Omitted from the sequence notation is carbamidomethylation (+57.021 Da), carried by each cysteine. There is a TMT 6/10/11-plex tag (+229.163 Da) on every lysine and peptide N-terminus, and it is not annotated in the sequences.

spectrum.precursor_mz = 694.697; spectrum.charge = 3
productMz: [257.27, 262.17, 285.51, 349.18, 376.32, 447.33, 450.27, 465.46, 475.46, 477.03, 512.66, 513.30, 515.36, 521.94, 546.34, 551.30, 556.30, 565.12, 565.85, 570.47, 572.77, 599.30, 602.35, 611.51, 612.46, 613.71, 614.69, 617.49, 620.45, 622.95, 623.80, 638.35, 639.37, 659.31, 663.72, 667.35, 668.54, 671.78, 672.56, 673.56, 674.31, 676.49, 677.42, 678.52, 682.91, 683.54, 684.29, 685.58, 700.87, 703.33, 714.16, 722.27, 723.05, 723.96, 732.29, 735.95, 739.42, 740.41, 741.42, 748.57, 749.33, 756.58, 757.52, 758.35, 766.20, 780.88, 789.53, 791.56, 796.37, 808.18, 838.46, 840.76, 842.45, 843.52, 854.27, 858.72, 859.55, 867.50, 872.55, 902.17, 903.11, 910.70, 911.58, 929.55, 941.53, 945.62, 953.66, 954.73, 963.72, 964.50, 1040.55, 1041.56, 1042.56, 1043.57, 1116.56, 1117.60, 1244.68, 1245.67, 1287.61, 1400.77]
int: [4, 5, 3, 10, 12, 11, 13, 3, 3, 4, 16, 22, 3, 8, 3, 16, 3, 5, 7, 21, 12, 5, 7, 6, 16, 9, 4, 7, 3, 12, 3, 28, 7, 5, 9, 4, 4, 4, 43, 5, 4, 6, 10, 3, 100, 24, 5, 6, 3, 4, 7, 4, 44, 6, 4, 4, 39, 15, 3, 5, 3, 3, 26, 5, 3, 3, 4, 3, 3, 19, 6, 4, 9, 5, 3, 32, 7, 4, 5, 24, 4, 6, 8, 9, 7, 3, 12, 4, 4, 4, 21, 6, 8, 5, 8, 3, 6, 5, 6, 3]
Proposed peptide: VALVN[+0.9840]DSLSDVTSTTSSR (confidence 0.95)
Modified residues: deamidation on N5
Monoisotopic mass: 2081.0691 Da
Explained intensity: 47%
Bonds covered: 11 of 17
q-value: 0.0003
Protein match: Zinc finger CCCH-type antiviral protein 1 (ZC3HAV1, Q7Z2W4)
Neutral mass: 2081.069 Da
Annotated peaks: 262.17 -> y(2) +SR; 349.18 -> y(3) +S; 450.27 -> y(4) +T; 551.30 -> y(5) +T; 638.35 -> y(6) +S; 739.42 -> y(7) +T; 838.46 -> y(8) +V; 1040.55 -> y(10) +SD; 735.95 -> y(14)++; 513.30 -> b(3) +VAL; 612.46 -> b(4) +V; 929.55 -> b(7) +N[+0.9840]DS; 1042.56 -> b(8) +L; 1244.68 -> b(10) +SD; 622.95 -> b(10)++; 672.56 -> b(11)++ +V; 723.05 -> b(12)++ +T; 867.50 -> b(15)++ +STT; 911.58 -> b(7)-H2O; 757.52 -> b(13)-H2O++; 808.18 -> b(14)-H2O++; 858.72 -> b(15)-H2O++; 902.17 -> b(16)-H2O++; 639.37 -> y(6) M+1; 740.41 -> y(7) M+1; 1041.56 -> y(10) M+1; 1043.57 -> b(8) M+1; 1245.67 -> b(10) M+1

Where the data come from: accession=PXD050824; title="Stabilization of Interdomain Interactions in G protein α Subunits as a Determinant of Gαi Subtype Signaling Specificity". Sample source (organism): Homo sapiens. The peptides come from proteins digested with trypsin. Fragmentation was carried out by CID, with Orbitrap Fusion as the instrument. Fragment masses are of low resolution, good to about 0.5 m/z.